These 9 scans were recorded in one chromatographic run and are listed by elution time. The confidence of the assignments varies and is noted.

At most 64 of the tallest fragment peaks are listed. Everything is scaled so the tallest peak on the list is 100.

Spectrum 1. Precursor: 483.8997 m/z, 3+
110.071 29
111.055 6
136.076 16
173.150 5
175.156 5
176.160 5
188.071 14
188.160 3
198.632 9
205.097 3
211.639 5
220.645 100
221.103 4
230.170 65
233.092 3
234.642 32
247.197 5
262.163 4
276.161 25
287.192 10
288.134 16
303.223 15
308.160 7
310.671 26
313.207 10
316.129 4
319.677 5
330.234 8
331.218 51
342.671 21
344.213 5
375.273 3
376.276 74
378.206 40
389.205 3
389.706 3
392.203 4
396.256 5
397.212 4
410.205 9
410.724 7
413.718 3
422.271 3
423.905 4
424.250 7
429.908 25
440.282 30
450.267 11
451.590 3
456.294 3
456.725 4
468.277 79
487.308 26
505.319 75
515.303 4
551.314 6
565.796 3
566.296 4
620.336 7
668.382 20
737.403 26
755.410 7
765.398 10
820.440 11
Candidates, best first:
- (tmt)-THM(ox)S(ph)YEK(tmt), probability 99%
Intensity explained: 56% | Backbone bonds with an ion: 6 of 6 | Neutral mass: 1448.677 Da
Marked peaks: 376.276 -> y1 | 505.319 -> y2 | 668.382 -> y3 | 331.218 -> b1 | 468.277 -> b2 | 234.642 -> b2²⁺ | 308.160 -> b3²⁺ | 487.308 -> y2-H2O | 737.403 -> y4-H3PO4 | 450.267 -> b2-H2O | 551.314 -> b3-CH4SO | 342.671 -> b4-H3PO4²⁺ | 303.223 -> a1 | 440.282 -> a2 | 110.071 -> imm(H) | 136.076 -> imm(Y) | 230.170 -> intact tag

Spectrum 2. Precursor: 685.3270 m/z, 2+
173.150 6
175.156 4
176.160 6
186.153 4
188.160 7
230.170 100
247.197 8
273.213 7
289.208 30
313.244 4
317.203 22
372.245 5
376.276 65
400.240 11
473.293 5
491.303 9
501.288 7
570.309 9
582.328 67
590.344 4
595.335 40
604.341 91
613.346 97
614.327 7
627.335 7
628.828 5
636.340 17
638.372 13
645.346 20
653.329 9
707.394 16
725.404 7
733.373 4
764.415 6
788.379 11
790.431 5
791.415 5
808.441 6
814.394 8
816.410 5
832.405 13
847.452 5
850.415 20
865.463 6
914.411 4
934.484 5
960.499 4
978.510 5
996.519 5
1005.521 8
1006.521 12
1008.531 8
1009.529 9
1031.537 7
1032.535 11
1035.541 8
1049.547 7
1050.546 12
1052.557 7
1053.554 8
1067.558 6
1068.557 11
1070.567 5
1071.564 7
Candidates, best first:
- (tmt)-SM(ox)TS(ph)FDK(tmt), probability 50%
- (tmt)-SM(ox)T(ph)SFDK(tmt), probability 45%
Positional isomers that this scan does not fully resolve.
Neutral mass: 1368.639 Da
Marked peaks (first sequence): 376.276 -> y1 | 491.303 -> y2 | 638.372 -> y3 | 317.203 -> b1 | 473.293 -> y2-H2O | 707.394 -> y4-H3PO4 | 808.441 -> y5-H3PO4 | 400.240 -> b2-CH4SO | 501.288 -> b3-CH4SO | 289.208 -> a1 | 636.340 -> parent-H3PO4²⁺ | 653.329 -> parent-CH4SO²⁺ | 230.170 -> intact tag

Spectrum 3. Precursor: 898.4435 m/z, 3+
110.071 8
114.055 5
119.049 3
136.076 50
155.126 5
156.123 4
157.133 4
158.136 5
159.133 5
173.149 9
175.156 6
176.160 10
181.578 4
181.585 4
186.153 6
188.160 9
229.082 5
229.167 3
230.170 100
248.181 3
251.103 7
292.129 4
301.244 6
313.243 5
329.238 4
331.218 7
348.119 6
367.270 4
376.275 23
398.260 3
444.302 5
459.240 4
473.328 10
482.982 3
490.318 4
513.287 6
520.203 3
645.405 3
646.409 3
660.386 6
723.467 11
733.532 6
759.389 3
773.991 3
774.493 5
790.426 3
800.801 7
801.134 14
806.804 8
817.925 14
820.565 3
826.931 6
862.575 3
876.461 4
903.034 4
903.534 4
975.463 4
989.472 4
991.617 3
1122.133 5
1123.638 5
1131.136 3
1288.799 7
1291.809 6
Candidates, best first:
- (ac)-ADYS(ph)SNEEETPK(tmt)EEK(tmt)K(tmt), probability 35%
- (ac)-ADY(ph)SSNEEETPK(tmt)EEK(tmt)K(tmt), probability 35%
- (ac)-ADYSS(ph)NEEETPK(tmt)EEK(tmt)K(tmt), probability 30%
Positional isomers that this scan does not fully resolve.
Neutral mass: 2692.309 Da
Marked peaks (first sequence): 376.275 -> y1 | 733.532 -> y2 | 367.270 -> y2²⁺ | 862.575 -> y3 | 991.617 -> y4 | 723.467 -> y6²⁺ | 773.991 -> y7²⁺ | 903.034 -> y9²⁺ | 114.055 -> b1 | 229.082 -> b2 | 136.076 -> imm(Y) | 230.170 -> intact tag | 774.493 -> y7²⁺ 13C | 903.534 -> y9²⁺ 13C

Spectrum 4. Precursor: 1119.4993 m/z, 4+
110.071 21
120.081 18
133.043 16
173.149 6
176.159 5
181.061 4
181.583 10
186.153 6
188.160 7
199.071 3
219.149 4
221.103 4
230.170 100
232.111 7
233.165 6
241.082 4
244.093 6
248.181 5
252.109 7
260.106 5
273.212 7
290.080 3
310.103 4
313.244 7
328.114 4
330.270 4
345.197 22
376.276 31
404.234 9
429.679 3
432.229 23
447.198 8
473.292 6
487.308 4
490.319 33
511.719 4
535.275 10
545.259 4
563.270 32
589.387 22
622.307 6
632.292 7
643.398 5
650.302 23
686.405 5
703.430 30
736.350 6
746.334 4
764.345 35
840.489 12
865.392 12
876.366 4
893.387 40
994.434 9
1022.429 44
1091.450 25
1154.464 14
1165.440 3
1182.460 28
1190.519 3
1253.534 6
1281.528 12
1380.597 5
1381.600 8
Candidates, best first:
- (tmt)-DSMSNEEC(cam)VVFINNS(ph)DDEK(tmt)YEDTNNM(ox)HNVNK(tmt), probability 45%
- (tmt)-DSMSNEEC(cam)VVFINNSDDEK(tmt)YEDT(ph)NNM(ox)HNVNK(tmt), probability 25%
- (tmt)-DSMSNEEC(cam)VVFINNSDDEK(tmt)Y(ph)EDTNNM(ox)HNVNK(tmt), probability 25%
Positional isomers that this scan does not fully resolve.
Neutral mass: 4473.968 Da
Marked peaks (first sequence): 376.276 -> y1 | 490.319 -> y2 | 589.387 -> y3 | 703.430 -> y4 | 840.489 -> y5 | 345.197 -> b1 | 432.229 -> b2 | 563.270 -> b3 | 650.302 -> b4 | 764.345 -> b5 | 893.387 -> b6 | 1022.429 -> b7 | 1182.460 -> b8 | 1281.528 -> b9 | 1380.597 -> b10 | 473.292 -> y2-NH3 | 686.405 -> y4-NH3 | 545.259 -> b3-H2O | 632.292 -> b4-H2O | 746.334 -> b5-H2O | 876.366 -> b6-NH3 | 1165.440 -> b8-NH3 | 404.234 -> a2 | 535.275 -> a3 | 622.307 -> a4 | 736.350 -> a5 | 865.392 -> a6 | 994.434 -> a7 | 1154.464 -> a8 | 1253.534 -> a9 | 232.111 -> int. C(cam)V-CO | 244.093 -> int. NE | 252.109 -> int. HN | 260.106 -> int. C(cam)V | 290.080 -> int. EC(cam) | 487.308 -> int. EK(tmt) | 110.071 -> imm(H) | 120.081 -> imm(F) | 133.043 -> imm(C(cam)) | 230.170 -> intact tag | 1381.600 -> b10 13C

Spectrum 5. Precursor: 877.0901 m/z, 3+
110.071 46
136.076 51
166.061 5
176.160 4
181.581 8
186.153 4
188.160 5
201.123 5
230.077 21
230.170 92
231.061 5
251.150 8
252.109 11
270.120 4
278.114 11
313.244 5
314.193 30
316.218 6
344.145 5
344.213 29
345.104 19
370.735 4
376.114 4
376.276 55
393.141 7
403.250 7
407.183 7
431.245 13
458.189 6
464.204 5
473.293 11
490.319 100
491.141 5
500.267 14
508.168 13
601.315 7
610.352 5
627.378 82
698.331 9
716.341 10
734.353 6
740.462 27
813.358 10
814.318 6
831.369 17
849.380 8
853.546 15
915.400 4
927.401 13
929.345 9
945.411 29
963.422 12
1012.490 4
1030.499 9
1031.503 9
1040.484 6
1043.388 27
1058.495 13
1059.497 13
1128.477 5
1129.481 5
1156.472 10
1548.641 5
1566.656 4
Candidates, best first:
- (tmt)-NSS(ph)TDDNIYNDDILIHNK(tmt), probability 80%
- (tmt)-NSST(ph)DDNIYNDDILIHNK(tmt), probability 15%
Positional isomers that this scan does not fully resolve.
Neutral mass: 2628.248 Da
Marked peaks (first sequence): 376.276 -> y1 | 490.319 -> y2 | 627.378 -> y3 | 314.193 -> y3²⁺ | 740.462 -> y4 | 370.735 -> y4²⁺ | 853.546 -> y5 | 344.213 -> b1 | 431.245 -> b2 | 814.318 -> b5 | 929.345 -> b6 | 1043.388 -> b7 | 1156.472 -> b8 | 473.293 -> y2-NH3 | 610.352 -> y3-NH3 | 500.267 -> b3-H3PO4 | 601.315 -> b4-H3PO4 | 716.341 -> b5-H3PO4 | 831.369 -> b6-H3PO4 | 945.411 -> b7-H3PO4 | 1058.495 -> b8-H3PO4 | 316.218 -> a1 | 403.250 -> a2 | 1128.477 -> a8 | 230.077 -> int. DN | 231.061 -> int. DD | 251.150 -> int. IH | 252.109 -> int. HN | 278.114 -> int. YN | 344.145 -> int. DDI | 345.104 -> int. DDN | 393.141 -> int. YND | 458.189 -> int. DDNI | 508.168 -> int. YNDD | 110.071 -> imm(H) | 136.076 -> imm(Y) | 230.170 -> intact tag | 1059.497 -> b8-H3PO4 13C | 1129.481 -> a8 13C

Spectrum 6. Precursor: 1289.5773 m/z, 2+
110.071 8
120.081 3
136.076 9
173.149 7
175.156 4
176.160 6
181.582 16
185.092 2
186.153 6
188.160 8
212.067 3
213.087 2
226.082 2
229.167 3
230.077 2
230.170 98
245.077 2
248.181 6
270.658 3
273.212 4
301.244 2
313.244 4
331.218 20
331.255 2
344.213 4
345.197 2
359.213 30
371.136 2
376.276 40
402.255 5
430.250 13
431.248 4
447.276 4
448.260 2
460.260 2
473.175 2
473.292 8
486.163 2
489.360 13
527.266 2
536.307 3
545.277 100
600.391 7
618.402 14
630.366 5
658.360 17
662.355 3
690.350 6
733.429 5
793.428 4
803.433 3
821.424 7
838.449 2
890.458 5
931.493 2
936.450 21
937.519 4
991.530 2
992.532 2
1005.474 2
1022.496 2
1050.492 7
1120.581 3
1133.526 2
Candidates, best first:
- (tmt)-EADIYDNM(ox)YS(ph)NGFDEIK(tmt), probability 90%
- (tmt)-EADIYDNM(ox)Y(ph)SNGFDEIK(tmt), probability 10%
Positional isomers that this scan does not fully resolve.
Intensity explained: 74% | Backbone bonds with an ion: 12 of 16 | Neutral mass: 2577.140 Da
Marked peaks (first sequence): 376.276 -> y1 | 489.360 -> y2 | 618.402 -> y3 | 733.429 -> y4 | 937.519 -> y6 | 359.213 -> b1 | 430.250 -> b2 | 545.277 -> b3 | 658.360 -> b4 | 821.424 -> b5 | 936.450 -> b6 | 1050.492 -> b7 | 600.391 -> y3-H2O | 1120.581 -> y8-H3PO4 | 527.266 -> b3-H2O | 1133.526 -> b8-CH4SO | 331.218 -> a1 | 402.255 -> a2 | 630.366 -> a4 | 793.428 -> a5 | 1022.496 -> a7 | 230.077 -> int. DN | 245.077 -> int. DE | 120.081 -> imm(F) | 136.076 -> imm(Y) | 230.170 -> intact tag

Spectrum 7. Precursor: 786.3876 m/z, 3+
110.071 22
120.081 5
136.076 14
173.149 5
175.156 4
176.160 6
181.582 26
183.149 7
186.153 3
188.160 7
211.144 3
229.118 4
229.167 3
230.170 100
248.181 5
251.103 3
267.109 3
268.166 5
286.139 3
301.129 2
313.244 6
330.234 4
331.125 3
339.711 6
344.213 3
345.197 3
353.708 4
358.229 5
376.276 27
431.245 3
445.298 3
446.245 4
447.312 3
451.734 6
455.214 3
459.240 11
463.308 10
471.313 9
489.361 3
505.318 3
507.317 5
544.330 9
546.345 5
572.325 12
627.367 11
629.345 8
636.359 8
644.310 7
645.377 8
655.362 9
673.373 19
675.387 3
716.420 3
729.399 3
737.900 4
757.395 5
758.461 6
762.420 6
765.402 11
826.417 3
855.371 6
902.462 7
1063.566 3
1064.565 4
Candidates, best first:
- (tmt)-GALSSPLEDLY(ph)HEEMK(tmt), probability 70%
- (tmt)-GALSS(ph)PLEDLYHEEMK(tmt), probability 25%
- (tmt)-GALS(ph)SPLEDLYHEEMK(tmt), probability 5%
Positional isomers that this scan does not fully resolve.
Neutral mass: 2356.141 Da
Marked peaks (first sequence): 376.276 -> y1 | 507.317 -> y2 | 636.359 -> y3 | 765.402 -> y4 | 902.462 -> y5 | 451.734 -> y5²⁺ | 358.229 -> b2 | 471.313 -> b3 | 645.377 -> b5 | 627.367 -> b5-H2O | 330.234 -> a2 | 455.214 -> int. PLED | 110.071 -> imm(H) | 136.076 -> imm(Y) | 230.170 -> intact tag

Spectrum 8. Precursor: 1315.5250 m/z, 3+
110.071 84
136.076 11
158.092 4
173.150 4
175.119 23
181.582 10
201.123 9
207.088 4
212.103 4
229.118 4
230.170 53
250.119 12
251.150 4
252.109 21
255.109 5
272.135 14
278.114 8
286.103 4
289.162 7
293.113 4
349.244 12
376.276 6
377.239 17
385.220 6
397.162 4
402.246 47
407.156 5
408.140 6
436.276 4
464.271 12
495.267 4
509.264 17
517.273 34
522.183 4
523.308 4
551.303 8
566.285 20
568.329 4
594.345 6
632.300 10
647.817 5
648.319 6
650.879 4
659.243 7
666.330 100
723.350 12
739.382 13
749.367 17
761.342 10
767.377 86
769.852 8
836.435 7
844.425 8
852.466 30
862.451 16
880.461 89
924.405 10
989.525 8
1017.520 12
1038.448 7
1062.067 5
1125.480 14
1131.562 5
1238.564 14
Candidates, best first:
- (tmt)-FSSDTLHNYEDIDS(ph)TES(ph)TC(cam)DLSNYEDDLNR, probability 25%
- (tmt)-FSSDTLHNYEDIDS(ph)T(ph)ESTC(cam)DLSNYEDDLNR, probability 20%
- (tmt)-FSSDTLHNYEDIDS(ph)TEST(ph)C(cam)DLSNYEDDLNR, probability 20%
- (tmt)-FSSDTLHNYEDIDSTES(ph)T(ph)C(cam)DLSNYEDDLNR, probability 15%
Positional isomers that this scan does not fully resolve.
Neutral mass: 3943.553 Da
Marked peaks (first sequence): 175.119 -> y1 | 289.162 -> y2 | 402.246 -> y3 | 517.273 -> y4 | 632.300 -> y5 | 761.342 -> y6 | 924.405 -> y7 | 1038.448 -> y8 | 1125.480 -> y9 | 1238.564 -> y10 | 377.239 -> b1 | 464.271 -> b2 | 551.303 -> b3 | 666.330 -> b4 | 767.377 -> b5 | 880.461 -> b6 | 1017.520 -> b7 | 509.264 -> b7²⁺ | 1131.562 -> b8 | 566.285 -> b8²⁺ | 647.817 -> b9²⁺ | 769.852 -> b11²⁺ | 158.092 -> y1-NH3 | 272.135 -> y2-NH3 | 385.220 -> y3-NH3 | 648.319 -> b4-H2O | 749.367 -> b5-H2O | 862.451 -> b6-H2O | 349.244 -> a1 | 436.276 -> a2 | 523.308 -> a3 | 739.382 -> a5 | 852.466 -> a6 | 989.525 -> a7 | 201.123 -> int. LS | 229.118 -> int. DI | 250.119 -> int. NY-CO | 251.150 -> int. LH | 252.109 -> int. HN | 278.114 -> int. NY | 293.113 -> int. YE | 407.156 -> int. NYE | 408.140 -> int. YED | 522.183 -> int. NYED | 110.071 -> imm(H) | 136.076 -> imm(Y) | 230.170 -> intact tag

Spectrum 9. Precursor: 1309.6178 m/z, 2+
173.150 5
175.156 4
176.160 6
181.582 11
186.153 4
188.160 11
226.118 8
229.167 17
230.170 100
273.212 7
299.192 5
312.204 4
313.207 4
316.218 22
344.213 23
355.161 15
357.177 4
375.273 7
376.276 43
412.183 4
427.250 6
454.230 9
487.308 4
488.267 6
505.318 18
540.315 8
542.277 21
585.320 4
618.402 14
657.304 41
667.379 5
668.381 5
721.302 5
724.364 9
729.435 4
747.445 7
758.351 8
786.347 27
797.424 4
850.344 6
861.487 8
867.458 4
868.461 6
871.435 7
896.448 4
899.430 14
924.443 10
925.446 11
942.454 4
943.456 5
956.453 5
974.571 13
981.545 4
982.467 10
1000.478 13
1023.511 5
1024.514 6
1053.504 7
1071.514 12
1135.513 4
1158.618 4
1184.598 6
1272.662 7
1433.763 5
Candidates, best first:
- (tmt)-NM(ox)DDELTAINS(ph)DLNELEK(tmt), probability 99%
Intensity explained: 61% | Backbone bonds with an ion: 10 of 17 | Neutral mass: 2617.221 Da
Marked peaks: 376.276 -> y1 | 505.318 -> y2 | 618.402 -> y3 | 747.445 -> y4 | 861.487 -> y5 | 974.571 -> y6 | 344.213 -> b1 | 721.302 -> b4 | 850.344 -> b5 | 1135.513 -> b8 | 487.308 -> y2-H2O | 729.435 -> y4-H2O | 1158.618 -> y8-H3PO4 | 1272.662 -> y9-H3PO4 | 427.250 -> b2-CH4SO | 542.277 -> b3-CH4SO | 657.304 -> b4-CH4SO | 786.347 -> b5-CH4SO | 899.430 -> b6-CH4SO | 1000.478 -> b7-CH4SO | 1071.514 -> b8-CH4SO | 1184.598 -> b9-CH4SO | 316.218 -> a1 | 357.177 -> int. LNE | 230.170 -> intact tag

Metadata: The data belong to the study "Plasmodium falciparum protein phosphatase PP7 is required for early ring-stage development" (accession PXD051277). Source organism: Plasmodium falciparum 3D7. Proteolysis: trypsin. Fragmentation by HCD; spectra measured on Orbitrap Eclipse.